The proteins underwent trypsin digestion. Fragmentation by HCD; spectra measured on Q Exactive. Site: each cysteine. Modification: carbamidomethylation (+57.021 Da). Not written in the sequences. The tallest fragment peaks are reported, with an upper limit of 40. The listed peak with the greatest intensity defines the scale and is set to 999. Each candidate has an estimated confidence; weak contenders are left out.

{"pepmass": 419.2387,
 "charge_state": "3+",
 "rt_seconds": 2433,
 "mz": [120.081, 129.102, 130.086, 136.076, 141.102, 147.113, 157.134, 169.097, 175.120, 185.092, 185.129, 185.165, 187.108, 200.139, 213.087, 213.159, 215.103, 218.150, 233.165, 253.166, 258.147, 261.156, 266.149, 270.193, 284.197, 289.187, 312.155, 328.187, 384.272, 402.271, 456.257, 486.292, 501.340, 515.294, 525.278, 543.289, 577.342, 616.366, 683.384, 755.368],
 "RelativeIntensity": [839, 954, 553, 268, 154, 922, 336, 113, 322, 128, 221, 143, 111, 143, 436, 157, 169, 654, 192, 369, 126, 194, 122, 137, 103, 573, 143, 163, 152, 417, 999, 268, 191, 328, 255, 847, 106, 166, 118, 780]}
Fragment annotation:
y1: 147.113
y2: 218.150
y3: 289.187
y4: 402.271
y5: 501.340
y6: 616.366
b2: 270.193
b4: 456.257
b5: 543.289
b7: 755.368
y1-H2O: 129.102
y1-NH3: 130.086
y2-H2O: 200.139
b2-NH3: 253.166
b5-H2O: 525.278
a5: 515.294
int LA-CO: 157.134
int SP: 185.092
int LA: 185.129
int VL-CO: 185.165
int DV-CO: 187.108
int PD: 213.087
int VL: 213.159
int DV: 215.103
int VLA: 284.197
int PDV: 312.155
int DVL: 328.187
ID: LRADSPDVLAAK
Match probability: 0.99
Modifications: none
Elemental formula: C54H94N16O18
Mass error: +0.9 ppm
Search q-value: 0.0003
Order not fixed by the main ion series: L1-R2, A3-D4